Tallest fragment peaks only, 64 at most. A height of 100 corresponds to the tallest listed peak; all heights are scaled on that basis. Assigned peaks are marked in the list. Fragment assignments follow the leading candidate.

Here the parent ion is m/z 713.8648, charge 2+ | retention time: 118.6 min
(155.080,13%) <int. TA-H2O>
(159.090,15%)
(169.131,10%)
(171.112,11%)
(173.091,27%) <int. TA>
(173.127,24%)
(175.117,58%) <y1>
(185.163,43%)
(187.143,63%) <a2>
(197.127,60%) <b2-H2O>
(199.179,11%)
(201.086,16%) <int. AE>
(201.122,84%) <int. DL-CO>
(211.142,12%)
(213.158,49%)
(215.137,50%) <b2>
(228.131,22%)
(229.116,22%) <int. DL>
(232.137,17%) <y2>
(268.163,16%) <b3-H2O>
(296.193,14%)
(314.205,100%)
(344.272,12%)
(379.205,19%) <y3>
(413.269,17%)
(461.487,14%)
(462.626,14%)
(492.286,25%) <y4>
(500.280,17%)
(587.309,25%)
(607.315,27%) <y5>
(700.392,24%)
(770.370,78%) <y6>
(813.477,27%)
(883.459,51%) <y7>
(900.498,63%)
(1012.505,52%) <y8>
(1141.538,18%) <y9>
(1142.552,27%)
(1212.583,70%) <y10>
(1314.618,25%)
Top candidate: ITAEELYDLFGR, 99%
Formula: C65H99N15O21
Theoretical neutral mass: 1425.7140 Da
Error: +0.7 ppm
Explained intensity: 57%
Cleavages seen: 10 of 11
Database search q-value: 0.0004
Observed mass: 1425.715 Da

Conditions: The protease used was trypsin. The instrument was Q Exactive.